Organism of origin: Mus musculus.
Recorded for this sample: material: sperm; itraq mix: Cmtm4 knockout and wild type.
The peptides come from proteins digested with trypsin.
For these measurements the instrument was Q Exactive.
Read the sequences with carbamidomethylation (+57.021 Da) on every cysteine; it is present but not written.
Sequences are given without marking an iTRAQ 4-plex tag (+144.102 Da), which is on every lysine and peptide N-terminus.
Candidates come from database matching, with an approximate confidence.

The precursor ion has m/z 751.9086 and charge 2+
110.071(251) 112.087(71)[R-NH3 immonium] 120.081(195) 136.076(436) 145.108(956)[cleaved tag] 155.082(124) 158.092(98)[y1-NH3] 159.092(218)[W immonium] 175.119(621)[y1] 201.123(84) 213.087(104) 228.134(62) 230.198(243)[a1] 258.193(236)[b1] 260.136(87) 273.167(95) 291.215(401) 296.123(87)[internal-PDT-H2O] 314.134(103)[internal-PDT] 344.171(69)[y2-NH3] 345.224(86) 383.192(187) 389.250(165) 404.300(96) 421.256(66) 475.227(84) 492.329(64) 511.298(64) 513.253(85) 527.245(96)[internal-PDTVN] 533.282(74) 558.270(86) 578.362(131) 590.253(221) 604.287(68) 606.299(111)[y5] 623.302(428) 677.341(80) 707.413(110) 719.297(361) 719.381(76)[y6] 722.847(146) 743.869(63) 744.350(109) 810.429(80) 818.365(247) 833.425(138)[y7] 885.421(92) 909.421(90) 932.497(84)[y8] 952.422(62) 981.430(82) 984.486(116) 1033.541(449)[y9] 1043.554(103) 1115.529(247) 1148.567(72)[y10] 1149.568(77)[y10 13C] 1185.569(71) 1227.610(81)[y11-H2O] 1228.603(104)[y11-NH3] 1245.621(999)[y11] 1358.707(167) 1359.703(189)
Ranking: {"IPDTVNLSSAWR": "almost certain, 99%"}
Calculated mass: 1501.8011 Da
Explained intensity: 45%
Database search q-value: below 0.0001
Organism: Mus musculus
Neutral mass: 1501.803 Da
Order not fixed by the main ion series: S8-W11